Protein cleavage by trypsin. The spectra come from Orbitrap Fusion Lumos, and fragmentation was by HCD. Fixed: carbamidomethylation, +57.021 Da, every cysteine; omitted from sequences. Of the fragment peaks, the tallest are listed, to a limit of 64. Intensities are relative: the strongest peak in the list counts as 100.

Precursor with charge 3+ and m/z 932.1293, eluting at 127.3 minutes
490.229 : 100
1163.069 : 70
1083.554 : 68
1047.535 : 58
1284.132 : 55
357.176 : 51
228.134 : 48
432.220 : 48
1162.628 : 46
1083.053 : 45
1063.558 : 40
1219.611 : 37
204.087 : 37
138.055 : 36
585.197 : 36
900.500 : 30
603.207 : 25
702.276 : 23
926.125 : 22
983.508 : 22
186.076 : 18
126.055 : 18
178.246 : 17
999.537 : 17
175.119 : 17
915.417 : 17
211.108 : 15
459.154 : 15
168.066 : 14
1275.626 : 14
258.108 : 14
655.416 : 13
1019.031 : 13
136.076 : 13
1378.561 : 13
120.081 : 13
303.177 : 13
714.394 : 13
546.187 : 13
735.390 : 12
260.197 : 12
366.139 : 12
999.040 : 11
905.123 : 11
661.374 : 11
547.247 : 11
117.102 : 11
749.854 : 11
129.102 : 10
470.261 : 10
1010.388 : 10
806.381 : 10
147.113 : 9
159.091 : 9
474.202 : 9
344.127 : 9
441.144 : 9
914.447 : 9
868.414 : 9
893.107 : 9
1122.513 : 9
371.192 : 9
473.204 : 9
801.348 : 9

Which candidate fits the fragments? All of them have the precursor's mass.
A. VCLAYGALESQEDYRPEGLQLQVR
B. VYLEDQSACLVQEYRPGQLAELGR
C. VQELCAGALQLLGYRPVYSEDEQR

Result: C, VQELCAGALQLLGYRPVYSEDEQR. The b and y ion matches total 1 for A, 1 for B and 16 for C.

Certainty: 99%
Annotation: 175.119 is y1; 303.177 is y2; 432.220 is y3; 547.247 is y4; 1122.513 is y9; 749.854 is y12²⁺; 983.508 is y16²⁺; 1019.031 is y17²⁺; 1047.535 is y18²⁺; 1083.053 is y19²⁺; 1163.069 is y20²⁺; 1219.611 is y21²⁺; 1284.132 is y22²⁺; 228.134 is b2; 357.176 is b3; 470.261 is b4; 1275.626 is y22-NH3²⁺; 211.108 is b2-NH3; 926.125 is precursor-H2O³⁺; 258.108 is internal QE; 371.192 is internal QEL; 474.202 is internal ELCA; 136.076 is imm. Y; 1083.554 is y19²⁺+i